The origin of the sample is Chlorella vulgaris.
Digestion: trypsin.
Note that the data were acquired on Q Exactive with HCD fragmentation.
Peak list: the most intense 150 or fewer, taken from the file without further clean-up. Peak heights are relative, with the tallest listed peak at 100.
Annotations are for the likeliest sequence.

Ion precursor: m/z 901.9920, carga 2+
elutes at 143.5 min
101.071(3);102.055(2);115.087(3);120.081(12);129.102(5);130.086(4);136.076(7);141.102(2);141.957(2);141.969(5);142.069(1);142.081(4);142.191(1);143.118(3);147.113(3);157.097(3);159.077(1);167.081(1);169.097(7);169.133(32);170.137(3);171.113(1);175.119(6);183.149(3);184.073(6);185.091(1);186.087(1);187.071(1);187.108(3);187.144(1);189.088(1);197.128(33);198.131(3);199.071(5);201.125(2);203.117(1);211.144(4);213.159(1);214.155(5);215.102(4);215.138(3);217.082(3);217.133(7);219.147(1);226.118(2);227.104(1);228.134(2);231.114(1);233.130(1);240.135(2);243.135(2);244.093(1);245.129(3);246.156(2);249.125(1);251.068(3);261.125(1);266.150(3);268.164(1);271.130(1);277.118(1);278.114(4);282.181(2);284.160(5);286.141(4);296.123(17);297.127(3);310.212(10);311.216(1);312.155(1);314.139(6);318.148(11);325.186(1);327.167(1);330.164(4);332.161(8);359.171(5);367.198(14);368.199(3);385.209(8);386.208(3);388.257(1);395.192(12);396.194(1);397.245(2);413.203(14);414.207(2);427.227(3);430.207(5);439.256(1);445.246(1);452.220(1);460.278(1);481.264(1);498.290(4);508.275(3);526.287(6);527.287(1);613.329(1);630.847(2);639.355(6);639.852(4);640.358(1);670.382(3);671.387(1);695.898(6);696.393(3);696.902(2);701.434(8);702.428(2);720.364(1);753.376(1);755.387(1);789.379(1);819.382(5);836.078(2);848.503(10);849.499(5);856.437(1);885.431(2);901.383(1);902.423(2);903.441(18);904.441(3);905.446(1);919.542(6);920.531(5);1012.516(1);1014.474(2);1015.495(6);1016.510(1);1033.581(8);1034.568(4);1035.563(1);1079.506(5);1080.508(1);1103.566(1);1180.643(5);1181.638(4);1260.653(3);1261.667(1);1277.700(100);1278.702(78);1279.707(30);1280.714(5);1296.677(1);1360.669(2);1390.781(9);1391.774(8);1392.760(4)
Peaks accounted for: y1 +R 175.119, y2 +A 246.156, y7 701.434, y8 +F 848.503, y9 +A 919.542, y9 2+ 460.278, y10 +N 1033.581, y11 +F 1180.643, y12 +P 1277.700, y12 2+ 639.355, y13 +L 1390.781, y13 2+ 695.898, b2 +ES 217.082, b3 +P 314.139, b4 +V 413.203, b5 +L 526.287, y12-NH3 1260.653, y12-NH3 2+ 630.847, b2-H2O 199.071, b3-H2O 296.123, b4-H2O 395.192, b5-H2O 508.275, a1 102.055, a2 189.088, a3 286.141, a4 385.209, a5 498.290, internal SP-CO 157.097, internal GT 159.077, internal SP-H2O 167.081, internal PV-CO 169.133, internal LP-CO 183.149, internal SP 185.091, internal NA 186.087, internal TL-CO 187.144, internal PV 197.128, internal LP 211.144, internal VL 213.159, internal TL 215.138, internal PF-CO 217.133, internal PF 245.129, internal SPV-H2O 266.150, internal SPV 284.160, internal PVL 310.212, internal PFN 359.171, internal SPVL 397.245, internal PFNA 430.207, immonium F 120.081, internal PV-CO 13C 170.137, internal PV 13C 198.131, b3-H2O 13C 297.127, internal PVL 13C 311.216, a4 13C 386.208, b4-H2O 13C 396.194, b4 13C 414.207, b5 13C 527.287, y12 2+ 13C 639.852, y12 2+ 13C2 640.358, y13 2+ 13C 696.393, y8 13C 849.499, y11 13C 1181.638, y12-NH3 13C 1261.667, y12 13C 1278.702, y12 13C2 1279.707, y12 13C3 1280.714, y13 13C 1391.774
Likeliest peptide: ESPVLPFNAFGTLAIAR
Estimated confidence: 99%
Alternative assignments: none close
Modifications: none | Chemical formula: C84H131N21O23 | Precursor mass error: -1.8 ppm | Intensity explained: 70% | Backbone bonds with an ion: 11 of 16 | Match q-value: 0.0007 | Species: Chlorella vulgaris | Observed mass: 1801.969 Da | Residues the ladder does not order: E1-S2, G11-I15